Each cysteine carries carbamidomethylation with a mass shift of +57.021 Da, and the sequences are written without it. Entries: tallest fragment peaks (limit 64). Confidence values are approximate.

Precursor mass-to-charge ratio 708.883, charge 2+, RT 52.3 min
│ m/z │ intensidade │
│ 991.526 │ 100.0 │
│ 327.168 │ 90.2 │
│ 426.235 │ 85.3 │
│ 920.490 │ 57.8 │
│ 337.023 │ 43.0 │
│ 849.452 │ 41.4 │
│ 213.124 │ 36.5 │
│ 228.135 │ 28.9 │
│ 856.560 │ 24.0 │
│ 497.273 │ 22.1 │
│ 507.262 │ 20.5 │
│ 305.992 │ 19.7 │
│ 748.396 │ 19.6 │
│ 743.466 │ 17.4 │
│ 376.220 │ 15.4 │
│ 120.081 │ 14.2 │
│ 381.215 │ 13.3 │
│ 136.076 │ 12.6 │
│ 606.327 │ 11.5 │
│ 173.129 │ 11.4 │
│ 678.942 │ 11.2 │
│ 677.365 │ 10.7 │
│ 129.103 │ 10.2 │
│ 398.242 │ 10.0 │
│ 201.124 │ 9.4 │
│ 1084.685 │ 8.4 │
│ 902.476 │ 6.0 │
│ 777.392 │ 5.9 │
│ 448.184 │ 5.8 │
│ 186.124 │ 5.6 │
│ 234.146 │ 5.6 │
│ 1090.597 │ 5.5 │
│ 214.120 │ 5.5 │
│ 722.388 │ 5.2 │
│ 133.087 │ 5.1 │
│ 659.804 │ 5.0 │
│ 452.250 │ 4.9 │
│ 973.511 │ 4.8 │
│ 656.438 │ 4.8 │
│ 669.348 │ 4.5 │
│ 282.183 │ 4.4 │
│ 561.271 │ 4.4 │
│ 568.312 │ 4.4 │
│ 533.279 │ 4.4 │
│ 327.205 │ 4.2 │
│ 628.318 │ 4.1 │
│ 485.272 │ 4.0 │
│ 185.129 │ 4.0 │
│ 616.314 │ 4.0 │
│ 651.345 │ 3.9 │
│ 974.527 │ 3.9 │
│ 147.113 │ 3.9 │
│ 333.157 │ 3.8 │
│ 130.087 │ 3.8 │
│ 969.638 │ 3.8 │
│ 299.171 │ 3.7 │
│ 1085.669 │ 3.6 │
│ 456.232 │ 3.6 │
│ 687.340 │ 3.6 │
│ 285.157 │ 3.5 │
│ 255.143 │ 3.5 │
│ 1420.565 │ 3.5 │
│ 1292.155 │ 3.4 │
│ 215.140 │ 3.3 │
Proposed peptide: [+42.0106]-GLNVAATAAVMAASK - 0.99
Cleavages seen: 12 of 14 | From protein: Receptor expression-enhancing protein 1 (REEP1, Q9H902) | Species: Homo sapiens
Fragment matches:
- y1, 147.113
- y2, 234.146
- y4, 376.220
- y5, 507.262
- y6, 606.327
- y7, 677.365
- y8, 748.396
- y9, 849.452
- y10, 920.490
- y11, 991.526
- y12, 1090.597
- b2, 213.124
- b3, 327.168
- b4, 426.235
- b5, 497.273
- b6, 568.312
- y1-H2O, 129.103
- y1-NH3, 130.087
- y10-H2O, 902.476
- y11-H2O, 973.511
- b7-H2O, 651.345
- b8-H2O, 722.388
- a2, 185.129
- a3, 299.171
- a4, 398.242
- NV-CO internal, 186.124
- NV internal, 214.120
- LN internal, 228.135
- NVA internal, 285.157
- LNV internal, 327.205

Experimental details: The sample derives from Homo sapiens. Protease used: trypsin. Fragmentation type: HCD.